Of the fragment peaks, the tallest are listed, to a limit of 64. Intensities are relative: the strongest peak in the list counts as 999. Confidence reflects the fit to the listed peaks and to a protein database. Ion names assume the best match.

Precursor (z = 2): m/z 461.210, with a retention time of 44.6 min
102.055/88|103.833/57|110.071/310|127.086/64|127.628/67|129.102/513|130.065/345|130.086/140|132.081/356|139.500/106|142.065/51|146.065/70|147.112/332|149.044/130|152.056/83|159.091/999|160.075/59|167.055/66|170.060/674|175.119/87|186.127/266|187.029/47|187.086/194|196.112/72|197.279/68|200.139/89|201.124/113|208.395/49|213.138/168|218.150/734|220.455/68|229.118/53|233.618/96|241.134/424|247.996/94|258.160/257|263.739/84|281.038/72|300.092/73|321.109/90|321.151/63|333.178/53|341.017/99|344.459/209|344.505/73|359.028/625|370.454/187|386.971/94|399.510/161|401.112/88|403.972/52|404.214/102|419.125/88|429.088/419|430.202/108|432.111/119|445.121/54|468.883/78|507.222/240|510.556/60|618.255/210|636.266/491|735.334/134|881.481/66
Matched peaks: y1 (147.112); y2 (218.150); y3 (333.178); y4 (404.214); y5 (507.222); y6 (636.266); y7 (735.334); y1-H2O (129.102); y1-NH3 (130.086); y2-H2O (200.139); y2-NH3 (201.124); y6-H2O (618.255); a2 (258.160); internal ECAD (419.125); imm E (102.055); imm W (159.091)
What it could be: {"WVECADAK": "near certain"}
PTMs: none; Chemical formula: C40H60N10O13S; Bond coverage: 7 of 7; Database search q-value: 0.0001; Source protein: Peptide chain release factor 3 (prfC, P0A7I6); Stretches of unproven order: none

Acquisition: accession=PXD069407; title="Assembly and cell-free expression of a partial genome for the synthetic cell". Sample conditions: material: cell-free expression reaction (PURE system); time: 16 h at 37 °C; extract: tryptic digest. Digestion of the proteins employed trypsin. Analysis was carried out on Q Exactive.